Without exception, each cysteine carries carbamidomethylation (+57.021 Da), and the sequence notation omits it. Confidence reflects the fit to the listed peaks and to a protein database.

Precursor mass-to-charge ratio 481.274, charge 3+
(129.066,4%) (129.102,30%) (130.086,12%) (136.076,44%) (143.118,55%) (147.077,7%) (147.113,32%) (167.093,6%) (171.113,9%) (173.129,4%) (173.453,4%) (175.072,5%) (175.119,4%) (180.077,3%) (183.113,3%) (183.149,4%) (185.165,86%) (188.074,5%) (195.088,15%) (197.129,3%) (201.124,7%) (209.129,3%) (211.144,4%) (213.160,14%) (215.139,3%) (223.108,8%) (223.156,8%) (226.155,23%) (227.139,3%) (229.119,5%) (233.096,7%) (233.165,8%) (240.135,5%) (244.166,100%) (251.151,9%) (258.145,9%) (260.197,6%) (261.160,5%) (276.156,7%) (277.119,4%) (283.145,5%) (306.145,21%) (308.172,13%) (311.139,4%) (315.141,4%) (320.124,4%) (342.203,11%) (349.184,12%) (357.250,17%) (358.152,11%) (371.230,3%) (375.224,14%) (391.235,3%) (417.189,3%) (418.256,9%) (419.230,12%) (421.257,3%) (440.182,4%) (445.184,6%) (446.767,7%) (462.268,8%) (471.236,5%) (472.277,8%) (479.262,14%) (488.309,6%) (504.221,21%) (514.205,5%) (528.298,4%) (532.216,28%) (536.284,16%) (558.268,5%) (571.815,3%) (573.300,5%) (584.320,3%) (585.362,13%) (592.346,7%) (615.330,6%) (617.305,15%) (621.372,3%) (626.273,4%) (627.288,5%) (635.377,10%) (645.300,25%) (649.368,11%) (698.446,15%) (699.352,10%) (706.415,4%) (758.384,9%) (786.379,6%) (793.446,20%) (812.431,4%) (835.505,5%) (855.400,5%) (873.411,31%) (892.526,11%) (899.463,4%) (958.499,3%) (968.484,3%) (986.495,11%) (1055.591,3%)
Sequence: VISSYGHIIDLPK, very strong
PTMs: none
Explained intensity: 46%
Cleavages seen: 11 of 12
Organism: Fusobacterium nucleatum
Observed mass: 1440.800 Da
Fragment annotation: y1-H2O at 129.102; y1-NH3 at 130.086; immonium Y at 136.076; y1 at 147.113; a2 at 185.165; b2 at 213.160; y2-H2O at 226.155; y2-NH3 at 227.139; y2 at 244.166; int(GHI) at 308.172; int(IID) at 342.203; y3 at 357.250; int(YGH) at 358.152; y7^2 at 418.256; int(GHII) at 421.257; int(SYGH) at 445.184; y8^2 at 446.767; int(YGHI) at 471.236; y4 at 472.277; int(HIID) at 479.262; y9^2 at 528.298; y10^2 at 571.815; y5 at 585.362; y11^2 at 615.330; y6 at 698.446; y7 at 835.505; y8 at 892.526; y9 at 1055.591

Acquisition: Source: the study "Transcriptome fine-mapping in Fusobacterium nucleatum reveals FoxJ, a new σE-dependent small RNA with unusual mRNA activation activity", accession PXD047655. This one is from Fusobacterium nucleatum subsp. nucleatum ATCC 23726. Experimental condition: strain: ATCC 23726; material: cells; genome: NZ_CP028109.1. Proteins were digested with trypsin. These are HCD spectra acquired on Orbitrap Fusion.